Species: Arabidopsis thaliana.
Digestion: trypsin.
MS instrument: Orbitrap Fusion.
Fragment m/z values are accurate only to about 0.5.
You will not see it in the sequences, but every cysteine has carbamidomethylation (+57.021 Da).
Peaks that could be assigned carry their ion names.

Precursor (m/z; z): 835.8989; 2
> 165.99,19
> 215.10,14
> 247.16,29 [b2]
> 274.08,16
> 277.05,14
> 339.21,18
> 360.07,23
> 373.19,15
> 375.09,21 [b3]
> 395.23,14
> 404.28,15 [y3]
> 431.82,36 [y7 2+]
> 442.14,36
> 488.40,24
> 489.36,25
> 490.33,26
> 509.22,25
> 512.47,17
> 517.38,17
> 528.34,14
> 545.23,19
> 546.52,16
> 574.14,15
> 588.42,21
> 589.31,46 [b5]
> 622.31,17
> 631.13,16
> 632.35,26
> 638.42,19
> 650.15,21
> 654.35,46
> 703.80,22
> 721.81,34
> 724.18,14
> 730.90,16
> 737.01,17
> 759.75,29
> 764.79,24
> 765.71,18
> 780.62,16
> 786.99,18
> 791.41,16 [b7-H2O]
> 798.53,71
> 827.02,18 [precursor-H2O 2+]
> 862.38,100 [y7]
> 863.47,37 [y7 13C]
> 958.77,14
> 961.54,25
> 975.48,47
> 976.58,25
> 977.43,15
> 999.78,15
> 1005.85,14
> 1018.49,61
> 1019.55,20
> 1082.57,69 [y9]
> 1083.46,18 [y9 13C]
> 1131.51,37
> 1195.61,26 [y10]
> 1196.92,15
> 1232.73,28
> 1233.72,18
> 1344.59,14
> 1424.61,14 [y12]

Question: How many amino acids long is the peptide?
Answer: It has 14 residues.

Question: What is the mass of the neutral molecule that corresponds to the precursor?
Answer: Computed: 1669.783 Da. Method: (m/z − 1.00728) × 2.

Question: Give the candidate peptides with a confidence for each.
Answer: VM[Oxidation]QTLGYPLTM[Oxidation]NDR, probability 0.99

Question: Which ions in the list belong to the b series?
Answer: b2, b3 and b5.

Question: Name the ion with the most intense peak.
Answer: The ion at m/z 862.38 is y7, corresponding to the last 7 residues (PLTMNDR), charge 1+.